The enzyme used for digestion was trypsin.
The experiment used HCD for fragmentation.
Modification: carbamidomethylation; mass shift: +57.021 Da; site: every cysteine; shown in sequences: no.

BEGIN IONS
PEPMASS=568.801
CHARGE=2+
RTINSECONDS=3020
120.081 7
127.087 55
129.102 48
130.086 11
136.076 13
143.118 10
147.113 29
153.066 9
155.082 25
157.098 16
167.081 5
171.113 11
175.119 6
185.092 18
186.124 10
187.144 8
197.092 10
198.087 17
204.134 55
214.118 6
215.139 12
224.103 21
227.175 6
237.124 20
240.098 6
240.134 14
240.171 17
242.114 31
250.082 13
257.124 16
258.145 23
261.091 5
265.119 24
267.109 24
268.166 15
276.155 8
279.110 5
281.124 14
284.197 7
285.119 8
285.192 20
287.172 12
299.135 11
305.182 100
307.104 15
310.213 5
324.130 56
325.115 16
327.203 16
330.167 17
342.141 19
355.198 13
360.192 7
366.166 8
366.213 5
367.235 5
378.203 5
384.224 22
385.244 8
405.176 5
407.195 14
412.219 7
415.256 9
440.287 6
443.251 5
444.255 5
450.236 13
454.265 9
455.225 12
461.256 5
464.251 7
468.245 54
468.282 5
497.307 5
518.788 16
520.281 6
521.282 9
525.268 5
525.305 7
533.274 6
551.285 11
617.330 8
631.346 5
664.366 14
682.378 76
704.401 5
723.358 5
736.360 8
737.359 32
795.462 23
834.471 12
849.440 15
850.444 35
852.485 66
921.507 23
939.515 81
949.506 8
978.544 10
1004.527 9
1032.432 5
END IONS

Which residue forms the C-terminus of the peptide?
K, lysine.

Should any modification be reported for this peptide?
Yes. The peptide carries the following: carbamylation on the N-terminus.

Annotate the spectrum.
147.113 is y1 +K, 204.134 is y2 +G, 305.182 is y3 +T, 468.245 is y4 +Y, 682.378 is y6 +LT, 795.462 is y7 +L, 852.485 is y8 +G, 939.515 is y9 +S, 518.788 is y10^2 +P, 198.087 is b2 +(+43.01)-GP, 285.119 is b3 +S, 342.141 is b4 +G, 455.225 is b5 +L, 129.102 is y1-H2O, 130.086 is y1-NH3, 186.124 is y2-H2O, 287.172 is y3-H2O, 450.236 is y4-H2O, 551.285 is y5-H2O, 664.366 is y6-H2O, 834.471 is y8-H2O, 921.507 is y9-H2O, 461.256 is y9-H2O^2, 267.109 is b3-H2O, 324.130 is b4-H2O, 257.124 is a3, 143.118 is internal GL-CO, 157.098 is internal PS-CO, 167.081 is internal PS-H2O, 171.113 is internal GL, 185.092 is internal PS, 187.144 is internal LT-CO, 215.139 is internal LT, 224.103 is internal PSG-H2O, 227.175 is internal LL, 237.124 is internal TY-CO, 240.134 is internal SGL-H2O, 242.114 is internal PSG, 258.145 is internal SGL, 265.119 is internal TY, 284.197 is internal GLL, 355.198 is internal PSGL, 360.192 is internal LTY-H2O, 366.166 is internal TYT, 378.203 is internal LTY, 385.244 is internal GLLT, 468.282 is internal PSGLL, 136.076 is imm Y

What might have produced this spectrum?
(+43.01)-GPSGLLTYTGK (99%)